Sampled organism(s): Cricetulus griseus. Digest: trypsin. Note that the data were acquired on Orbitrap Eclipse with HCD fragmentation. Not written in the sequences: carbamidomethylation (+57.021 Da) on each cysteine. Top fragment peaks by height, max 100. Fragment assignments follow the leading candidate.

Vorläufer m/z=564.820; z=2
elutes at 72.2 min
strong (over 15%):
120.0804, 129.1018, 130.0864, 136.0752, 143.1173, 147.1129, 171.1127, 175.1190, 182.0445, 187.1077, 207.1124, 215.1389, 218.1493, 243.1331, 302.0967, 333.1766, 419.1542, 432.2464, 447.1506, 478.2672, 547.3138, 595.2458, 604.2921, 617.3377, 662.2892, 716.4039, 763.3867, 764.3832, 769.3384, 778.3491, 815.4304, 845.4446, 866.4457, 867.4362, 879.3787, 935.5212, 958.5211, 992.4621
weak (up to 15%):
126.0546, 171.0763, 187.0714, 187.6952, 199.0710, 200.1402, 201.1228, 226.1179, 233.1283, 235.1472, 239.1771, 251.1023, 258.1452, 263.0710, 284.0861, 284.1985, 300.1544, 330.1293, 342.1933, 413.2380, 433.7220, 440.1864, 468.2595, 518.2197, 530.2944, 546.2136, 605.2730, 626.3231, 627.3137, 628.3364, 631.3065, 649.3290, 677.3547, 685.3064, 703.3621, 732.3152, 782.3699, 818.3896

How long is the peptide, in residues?
Length: 10 residues.

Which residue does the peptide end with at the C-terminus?
Residue: arginine (R).

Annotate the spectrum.
| m/z | ion |
|---|---|
| 716.40 | y6 |
| 845.44 | y7 |
| 617.34 | y5 |
| 143.12 | a2 |
| 171.11 | b2 |
| 958.52 | y8 |
| 175.12 | y1 |
| 284.20 | b3 |
| 413.24 | b4 |

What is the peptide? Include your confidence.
{"GLLEVSQNLR": "99%"}

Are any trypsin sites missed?
No missed cleavages.

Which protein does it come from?
Tax1 (human T cell leukemia virus type I) binding protein 1 (A0A8C2M121), residues 205 to 214; the same sequence is also encoded elsewhere (other genes: 1).

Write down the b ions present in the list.
b2, b3 and b4.

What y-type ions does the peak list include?
y1, y5, y6, y7 and y8.